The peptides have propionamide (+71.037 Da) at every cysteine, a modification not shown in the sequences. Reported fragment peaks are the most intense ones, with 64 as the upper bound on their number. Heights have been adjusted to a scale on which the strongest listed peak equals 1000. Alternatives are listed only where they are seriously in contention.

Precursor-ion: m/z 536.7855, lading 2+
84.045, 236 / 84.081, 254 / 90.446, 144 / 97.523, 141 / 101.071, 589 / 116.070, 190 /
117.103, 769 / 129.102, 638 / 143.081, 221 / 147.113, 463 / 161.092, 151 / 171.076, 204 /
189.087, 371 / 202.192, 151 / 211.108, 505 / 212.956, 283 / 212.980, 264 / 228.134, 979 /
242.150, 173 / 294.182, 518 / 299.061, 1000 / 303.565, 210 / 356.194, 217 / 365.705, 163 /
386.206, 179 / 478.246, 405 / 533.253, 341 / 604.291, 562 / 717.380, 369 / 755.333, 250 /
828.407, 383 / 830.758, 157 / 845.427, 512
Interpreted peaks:
  147.113 y1
  533.253 y4
  604.291 y5
  717.380 y6
  845.427 y7
  228.134 b2
  356.194 b3
  129.102 y1-H2O
  386.206 y3-H2O
  828.407 y7-NH3
  478.246 y8-H2O^2+
  211.108 b2-NH3
  242.150 internal QL
  84.045 imm E-H2O
  84.081 imm K-NH3
  101.071 imm Q
Likeliest peptide: VQQLAEEQK
Certainty: 0.99
Modifications: none | Calculated mass: 1071.5560 Da | Mass error: +0.4 ppm | Order not shown by the fragments: V1-Q2, E6-Q8

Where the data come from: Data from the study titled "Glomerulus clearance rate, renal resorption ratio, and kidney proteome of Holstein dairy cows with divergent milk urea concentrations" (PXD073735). Sample from Bos taurus. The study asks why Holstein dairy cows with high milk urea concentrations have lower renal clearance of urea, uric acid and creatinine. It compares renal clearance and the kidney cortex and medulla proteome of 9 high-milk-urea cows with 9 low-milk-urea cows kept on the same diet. Experimental condition: strain: German Holstein; material: kidney cortex and medulla; medium: total mixed ration, 15% crude protein. Enzyme: trypsin. The instrument in this experiment was Q Exactive HF.